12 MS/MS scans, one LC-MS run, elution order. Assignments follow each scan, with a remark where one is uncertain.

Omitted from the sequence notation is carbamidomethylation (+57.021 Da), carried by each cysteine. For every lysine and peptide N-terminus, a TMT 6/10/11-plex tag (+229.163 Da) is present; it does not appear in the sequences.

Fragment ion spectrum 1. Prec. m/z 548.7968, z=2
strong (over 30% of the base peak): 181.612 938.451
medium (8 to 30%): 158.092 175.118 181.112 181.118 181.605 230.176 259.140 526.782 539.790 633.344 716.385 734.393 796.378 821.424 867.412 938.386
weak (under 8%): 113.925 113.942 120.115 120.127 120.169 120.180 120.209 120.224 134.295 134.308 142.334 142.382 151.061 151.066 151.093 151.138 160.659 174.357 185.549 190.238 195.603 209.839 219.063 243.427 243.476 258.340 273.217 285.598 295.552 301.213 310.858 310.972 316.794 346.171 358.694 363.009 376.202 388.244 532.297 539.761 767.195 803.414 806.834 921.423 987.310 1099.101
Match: ASSGTTSTR (0.85)
Assignments:
mz,ion
175.118,y1
796.378,y8
301.213,b1
388.244,b2
532.297,b4
633.344,b5
734.393,b6
821.424,b7
158.092,y1-NH3
259.140,y2-NH3
346.171,y3-NH3
716.385,b6-H2O
803.414,b7-H2O
273.217,a1
539.790,parent-H2O^2

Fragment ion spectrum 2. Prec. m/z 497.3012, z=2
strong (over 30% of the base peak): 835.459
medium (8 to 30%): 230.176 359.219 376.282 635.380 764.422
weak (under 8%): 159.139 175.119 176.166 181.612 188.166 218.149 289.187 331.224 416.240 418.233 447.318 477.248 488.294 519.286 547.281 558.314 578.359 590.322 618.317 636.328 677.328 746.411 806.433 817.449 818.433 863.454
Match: none found

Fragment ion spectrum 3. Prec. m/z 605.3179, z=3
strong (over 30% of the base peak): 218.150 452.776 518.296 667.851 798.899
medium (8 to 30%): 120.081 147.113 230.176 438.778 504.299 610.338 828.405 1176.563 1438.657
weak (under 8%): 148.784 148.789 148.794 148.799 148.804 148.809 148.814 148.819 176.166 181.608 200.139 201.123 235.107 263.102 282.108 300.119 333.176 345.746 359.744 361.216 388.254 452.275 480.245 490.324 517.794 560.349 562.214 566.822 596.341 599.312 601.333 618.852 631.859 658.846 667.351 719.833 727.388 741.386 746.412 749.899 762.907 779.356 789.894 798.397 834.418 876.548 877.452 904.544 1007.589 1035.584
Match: none found

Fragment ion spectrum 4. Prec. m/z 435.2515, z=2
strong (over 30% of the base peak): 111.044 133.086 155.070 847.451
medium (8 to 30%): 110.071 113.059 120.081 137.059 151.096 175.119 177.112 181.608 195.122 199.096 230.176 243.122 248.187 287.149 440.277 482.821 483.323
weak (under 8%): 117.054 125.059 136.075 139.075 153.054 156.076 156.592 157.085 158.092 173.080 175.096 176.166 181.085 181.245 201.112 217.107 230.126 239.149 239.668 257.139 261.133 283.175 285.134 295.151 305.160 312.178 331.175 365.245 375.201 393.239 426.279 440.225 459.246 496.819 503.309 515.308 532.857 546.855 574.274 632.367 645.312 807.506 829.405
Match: none found

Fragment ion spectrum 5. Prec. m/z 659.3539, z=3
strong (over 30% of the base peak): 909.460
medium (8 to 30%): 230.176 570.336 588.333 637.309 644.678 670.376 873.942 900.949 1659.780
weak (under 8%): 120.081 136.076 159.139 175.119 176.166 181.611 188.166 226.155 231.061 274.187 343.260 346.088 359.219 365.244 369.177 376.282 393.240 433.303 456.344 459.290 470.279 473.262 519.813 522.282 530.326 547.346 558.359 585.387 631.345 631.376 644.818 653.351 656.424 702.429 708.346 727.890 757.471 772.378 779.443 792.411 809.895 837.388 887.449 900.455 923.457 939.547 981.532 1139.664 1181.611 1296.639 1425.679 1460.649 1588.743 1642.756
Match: not identified

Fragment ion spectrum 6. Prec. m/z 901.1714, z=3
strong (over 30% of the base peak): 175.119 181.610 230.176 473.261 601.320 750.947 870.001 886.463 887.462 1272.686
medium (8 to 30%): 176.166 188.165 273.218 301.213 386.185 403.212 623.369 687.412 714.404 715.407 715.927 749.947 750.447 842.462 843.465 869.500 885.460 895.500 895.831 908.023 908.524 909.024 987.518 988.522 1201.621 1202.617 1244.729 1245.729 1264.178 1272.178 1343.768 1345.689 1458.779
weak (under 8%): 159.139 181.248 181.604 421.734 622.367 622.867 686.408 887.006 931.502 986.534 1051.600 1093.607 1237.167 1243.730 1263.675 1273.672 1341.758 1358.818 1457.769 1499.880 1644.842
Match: unassigned

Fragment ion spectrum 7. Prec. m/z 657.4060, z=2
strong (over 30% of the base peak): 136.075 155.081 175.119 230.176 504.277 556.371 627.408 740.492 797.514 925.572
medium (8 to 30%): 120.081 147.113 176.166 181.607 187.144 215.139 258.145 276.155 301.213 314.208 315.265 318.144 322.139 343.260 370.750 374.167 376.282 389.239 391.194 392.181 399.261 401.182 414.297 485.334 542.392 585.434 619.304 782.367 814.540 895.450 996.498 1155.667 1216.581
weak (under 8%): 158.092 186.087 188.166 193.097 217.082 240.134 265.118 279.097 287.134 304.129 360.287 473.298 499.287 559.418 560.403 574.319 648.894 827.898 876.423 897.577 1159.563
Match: not identified

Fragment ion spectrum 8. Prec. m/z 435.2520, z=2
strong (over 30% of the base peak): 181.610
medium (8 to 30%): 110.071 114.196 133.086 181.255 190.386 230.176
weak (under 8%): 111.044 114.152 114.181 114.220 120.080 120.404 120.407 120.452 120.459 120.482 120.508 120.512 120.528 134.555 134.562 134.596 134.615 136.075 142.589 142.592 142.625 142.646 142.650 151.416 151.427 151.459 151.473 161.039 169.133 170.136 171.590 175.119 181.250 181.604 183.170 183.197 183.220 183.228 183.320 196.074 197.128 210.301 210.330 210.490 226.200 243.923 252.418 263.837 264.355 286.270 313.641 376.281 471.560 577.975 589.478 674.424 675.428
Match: no peptide assigned

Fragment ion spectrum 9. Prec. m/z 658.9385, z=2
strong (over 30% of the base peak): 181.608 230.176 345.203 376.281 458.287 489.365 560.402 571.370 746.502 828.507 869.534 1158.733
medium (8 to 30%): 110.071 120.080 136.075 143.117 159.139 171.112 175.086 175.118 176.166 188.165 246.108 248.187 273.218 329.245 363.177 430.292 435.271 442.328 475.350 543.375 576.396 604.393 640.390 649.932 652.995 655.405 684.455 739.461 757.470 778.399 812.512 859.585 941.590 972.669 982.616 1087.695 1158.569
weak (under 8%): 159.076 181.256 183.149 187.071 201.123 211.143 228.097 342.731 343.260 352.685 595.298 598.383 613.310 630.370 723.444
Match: DIISVALK (0.80)
Assignments:
mz,ion
376.281,y1
489.365,y2
560.402,y3
746.502,y5
859.585,y6
430.292,y6^2
972.669,y7
345.203,b1
458.287,b2
571.370,b3
757.470,b5
828.507,b6
941.590,b7
640.390,b4-H2O
739.461,b5-H2O
543.375,a3
649.932,parent-H2O^2
143.117,VA-CO internal
171.112,VA internal
201.123,IS internal

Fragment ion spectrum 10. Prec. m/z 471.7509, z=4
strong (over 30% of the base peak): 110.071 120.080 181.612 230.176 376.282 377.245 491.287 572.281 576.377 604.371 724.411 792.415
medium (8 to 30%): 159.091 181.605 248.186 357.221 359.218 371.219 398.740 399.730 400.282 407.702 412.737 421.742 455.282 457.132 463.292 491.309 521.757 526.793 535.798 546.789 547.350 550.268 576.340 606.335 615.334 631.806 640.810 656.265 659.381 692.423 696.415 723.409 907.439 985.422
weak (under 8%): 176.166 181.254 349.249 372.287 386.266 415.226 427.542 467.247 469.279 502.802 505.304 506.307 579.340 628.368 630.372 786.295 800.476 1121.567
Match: no confident match

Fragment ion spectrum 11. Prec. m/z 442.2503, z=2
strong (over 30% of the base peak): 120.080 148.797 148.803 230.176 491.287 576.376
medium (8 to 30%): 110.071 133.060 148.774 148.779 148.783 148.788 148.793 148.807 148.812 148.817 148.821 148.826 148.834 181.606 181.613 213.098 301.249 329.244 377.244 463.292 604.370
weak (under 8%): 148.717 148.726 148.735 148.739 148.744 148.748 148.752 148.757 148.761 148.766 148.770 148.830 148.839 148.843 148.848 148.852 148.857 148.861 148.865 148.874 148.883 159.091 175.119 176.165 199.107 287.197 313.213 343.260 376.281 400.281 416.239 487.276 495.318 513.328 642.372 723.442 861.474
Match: no reliable match

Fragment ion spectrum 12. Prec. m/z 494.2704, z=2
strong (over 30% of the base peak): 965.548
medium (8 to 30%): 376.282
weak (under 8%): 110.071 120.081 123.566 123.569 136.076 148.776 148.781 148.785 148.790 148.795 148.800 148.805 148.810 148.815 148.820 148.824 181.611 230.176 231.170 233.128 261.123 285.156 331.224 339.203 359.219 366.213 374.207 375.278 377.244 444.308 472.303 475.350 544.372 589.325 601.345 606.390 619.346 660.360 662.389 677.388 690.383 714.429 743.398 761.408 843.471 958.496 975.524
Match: no confident match

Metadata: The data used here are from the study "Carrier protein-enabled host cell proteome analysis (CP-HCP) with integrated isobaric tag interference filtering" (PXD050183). The sample analysed here came from Escherichia coli. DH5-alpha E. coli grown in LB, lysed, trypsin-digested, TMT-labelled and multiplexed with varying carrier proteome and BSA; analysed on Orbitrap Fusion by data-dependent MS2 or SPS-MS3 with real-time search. Recorded for this sample: strain: DH5-alpha; material: cell lysate digest; medium: LB broth. The peptides come from proteins digested with trypsin. Instrument: Orbitrap Fusion; fragmentation: HCD.